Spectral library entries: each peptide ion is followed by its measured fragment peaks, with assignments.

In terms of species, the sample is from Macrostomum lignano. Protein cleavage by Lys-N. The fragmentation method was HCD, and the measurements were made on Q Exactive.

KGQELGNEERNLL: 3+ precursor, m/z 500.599
101.072 12 (imm. Q)
102.056 34 (imm. E)
104.053 7
110.072 31
112.088 7 (imm. R-NH3)
115.087 9
116.071 19
120.081 32
127.050 8
129.103 100
130.050 12
132.102 55 (y1)
136.076 28
141.102 10
148.061 9
157.134 8
159.092 13
169.098 7 (b2-NH3)
172.072 8
173.092 7
175.119 13
183.150 7
185.129 12
186.088 11
186.124 12 (b2)
187.108 7
195.113 8
197.129 7
197.165 7
201.124 9
203.103 12
209.381 15
215.140 25
241.082 7
246.127 16
297.156 9 (b3-NH3)
314.183 12 (b3)
315.130 10 (internal-GQE)
408.188 8
425.215 11 (b4-H2O)
426.196 8 (b4-NH3)
443.226 36 (b4)
515.331 17 (y4)
535.800 14
556.310 12 (b5)
562.771 9 (b10-NH3++)
571.285 15 (b10++)
593.312 22
605.796 8
611.285 7
613.333 11 (b6)
614.302 8
619.793 27 (b11-NH3++)
628.306 47 (b11++)
628.843 14
629.351 21
644.374 31 (y5)
662.339 20
670.851 29
685.355 7
686.350 37 (y12++)
727.410 10
773.420 14 (y6)
944.481 8 (y8)
P(correct): 0.99

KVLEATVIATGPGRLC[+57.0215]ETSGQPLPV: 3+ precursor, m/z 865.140
101.072 3 (imm. Q)
102.056 2 (imm. E)
110.072 3
116.071 2
120.081 6
129.103 19
133.043 1 (imm. C(cam))
136.076 6
159.092 2
160.043 1
163.079 4
166.087 1
169.134 2
171.113 1
176.020 1
178.054 18
183.150 10
186.087 2 (internal-GQ)
197.129 1 (y2-H2O)
197.165 1
201.124 2 (internal-TV)
210.026 6
211.144 3 (b2-NH3)
215.140 100 (y2)
226.119 2 (internal-QP)
228.171 1 (b2)
284.161 2
341.256 1 (b3)
342.130 2
346.141 2
364.150 2
377.131 2
378.133 2
425.275 3 (y4)
441.199 2
459.209 2
470.298 2 (b4)
496.278 1
541.334 2 (b5)
608.251 2
642.385 2 (b6)
723.443 2 (b7-H2O)
741.452 6 (b7)
743.872 6
848.459 3
854.537 4 (b8)
898.497 2 (b17++)
925.575 2 (b9)
949.014 1 (b18++)
1021.043 2 (b20++)
1029.554 3
1076.067 2 (b21-H2O++)
1076.570 3 (b21-NH3++)
1085.072 10 (b21++)
1086.502 1
1133.601 2 (b22++)
1143.513 2
1190.140 3 (b23++)
1244.570 2
1257.594 1
1315.611 2
1428.697 2
1525.759 1
1527.762 2
P(correct): 0.99

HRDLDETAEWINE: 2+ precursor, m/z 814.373
102.056 7 (imm. E)
110.072 15 (imm. H)
120.081 10
129.103 12
130.065 19
132.081 4
136.076 7
148.061 8 (y1)
159.092 100 (imm. W)
166.087 3
178.054 11
185.056 5
187.087 3
201.087 4 (internal-AE)
201.124 3 (internal-DL-CO)
203.067 9
209.246 8
210.026 4
216.099 3
226.083 4
227.067 4
228.051 13
228.135 13 (internal-IN)
229.119 3 (internal-DL)
244.093 6 (y2-H2O)
245.077 25 (y2-NH3)
262.104 41 (y2)
272.176 12 (internal-WI-CO)
294.168 5 (b2)
298.119 3 (internal-EW-H2O)
300.172 5 (internal-WI)
316.129 6 (internal-EW)
375.188 5 (y3)
387.167 4 (internal-AEW)
409.195 4 (b3)
425.197 6 (b7-H2O++)
434.202 10 (b7++)
460.715 11 (b8-H2O++)
469.721 18 (b8++)
520.246 6
525.237 4 (b9-H2O++)
534.242 55 (b9++)
562.753 3
604.280 4
605.287 6
613.284 13
618.278 4 (b10-H2O++)
627.282 34 (b10++)
637.307 20 (b5)
683.824 10 (b11++)
741.337 5
766.349 7 (b6)
849.387 4 (b7-H2O)
867.398 6 (b7)
910.439 5 (a8)
938.434 14 (b8)
1039.481 11 (a9)
1067.477 83 (b9)
1209.579 3
1225.562 13 (a10)
1237.583 4
1253.557 27 (b10)
1338.646 13 (a11)
1366.640 9 (b11)
P(correct): 0.99